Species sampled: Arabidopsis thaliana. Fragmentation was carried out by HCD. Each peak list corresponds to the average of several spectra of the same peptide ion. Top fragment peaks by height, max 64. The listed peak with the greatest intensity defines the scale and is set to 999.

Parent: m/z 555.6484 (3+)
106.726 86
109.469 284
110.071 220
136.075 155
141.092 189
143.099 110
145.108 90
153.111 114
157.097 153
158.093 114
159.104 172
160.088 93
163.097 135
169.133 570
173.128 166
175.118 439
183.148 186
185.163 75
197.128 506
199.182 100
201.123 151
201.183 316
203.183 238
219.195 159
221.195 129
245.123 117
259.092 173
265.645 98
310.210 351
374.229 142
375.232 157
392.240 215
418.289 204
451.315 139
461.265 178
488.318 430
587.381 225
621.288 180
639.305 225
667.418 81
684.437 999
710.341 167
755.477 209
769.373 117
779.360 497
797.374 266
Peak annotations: 175.12 -> y1 +R | 375.23 -> y3 +LS | 488.32 -> y4 +I | 587.38 -> y5 +V | 684.44 -> y6 +P | 755.48 -> y7 +A | 392.24 -> b1 +(itraq8)-S | 639.31 -> b3 +C(cam)S | 710.34 -> b4 +A | 797.37 -> b5 +S | 158.09 -> y1-NH3 | 245.12 -> y2-NH3 | 667.42 -> y6-NH3 | 621.29 -> b3-H2O | 779.36 -> b5-H2O | 769.37 -> a5 | 169.13 -> int(PV-CO) | 173.13 -> int(SL-CO) | 197.13 -> int(PV) | 201.12 -> int(SL) | 310.21 -> int(PVI)
Top candidate: (itraq8)-SC(cam)SASLAPVILSR
P(correct): 99%
Could also be: none
Modified residues: an iTRAQ 8-plex tag on the N-terminus and carbamidomethylation on C2 | Chemical formula: C64[13C]7H125N20[15N]O22S | Theoretical neutral mass: 1663.9234 Da | Explained intensity: 61% | Bond coverage: 10 of 12 | Protein: Oxalate--CoA ligase (AAE3, Q9SMT7) | Taxon: Arabidopsis thaliana | Stretches of unproven order: C2-S3, L11-S12